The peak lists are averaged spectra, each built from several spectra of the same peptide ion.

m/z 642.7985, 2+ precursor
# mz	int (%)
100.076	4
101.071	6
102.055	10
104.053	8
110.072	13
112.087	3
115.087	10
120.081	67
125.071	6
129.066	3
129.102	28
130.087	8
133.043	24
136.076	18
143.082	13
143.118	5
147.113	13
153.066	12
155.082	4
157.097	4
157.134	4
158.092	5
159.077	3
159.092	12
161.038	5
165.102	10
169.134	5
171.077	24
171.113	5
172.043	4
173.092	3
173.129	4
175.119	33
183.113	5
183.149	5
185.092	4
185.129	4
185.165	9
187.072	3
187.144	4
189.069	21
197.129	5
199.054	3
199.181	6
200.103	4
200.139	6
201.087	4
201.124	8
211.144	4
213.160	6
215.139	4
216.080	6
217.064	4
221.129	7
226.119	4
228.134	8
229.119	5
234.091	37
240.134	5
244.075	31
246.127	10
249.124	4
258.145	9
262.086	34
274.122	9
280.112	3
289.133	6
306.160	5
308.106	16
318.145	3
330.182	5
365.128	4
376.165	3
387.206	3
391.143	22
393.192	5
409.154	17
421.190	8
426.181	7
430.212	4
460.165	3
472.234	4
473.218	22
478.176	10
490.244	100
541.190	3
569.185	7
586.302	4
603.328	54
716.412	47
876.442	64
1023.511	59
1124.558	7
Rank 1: C(+57.02)TFC(+57.02)IIPSMR
Certainty: almost certain
Mods: carbamidomethylation on C1 and carbamidomethylation on C4; Elemental formula: C54H89N15O15S3; Monoisotopic mass: 1283.5825 Da; Intensity explained: 65%; Taxon: Escherichia coli; Order taken from the database: none
Fragment matches:
ion	m/z
y4	490.244
Imm-F	120.081
y7	876.442
y8	1023.511
y5	603.328
y6	716.412
a2	234.091
b2	262.086
y1	175.119
b2-H2O	244.075
a1	133.043
b3-H2O	391.143
y4-NH3	473.218
b3	409.154
FC(+57.02) internal	308.106
C(+57.02)I-CO internal	246.127
C(+57.02)I internal	274.122
FC(+57.02)I internal	421.190
Imm-M	104.053
TF-CO internal	221.129
b4	569.185
y9	1124.558
y2-NH3	289.133
y3	393.192
IP-CO internal	183.149
y1-NH3	158.092
y2	306.160
PS internal	185.092
TF internal	249.124
y7-NH3(2+)	430.212
PS-CO internal	157.097
y5-NH3	586.302
y4-H2O	472.234
IP internal	211.144
a4	541.190
y3-NH3	376.165
Imm-R-NH3	112.087
FC(+57.02)-CO internal	280.112
C(+57.02)II internal	387.206

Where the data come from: The sample comes from Escherichia coli. Fragmentation type: HCD.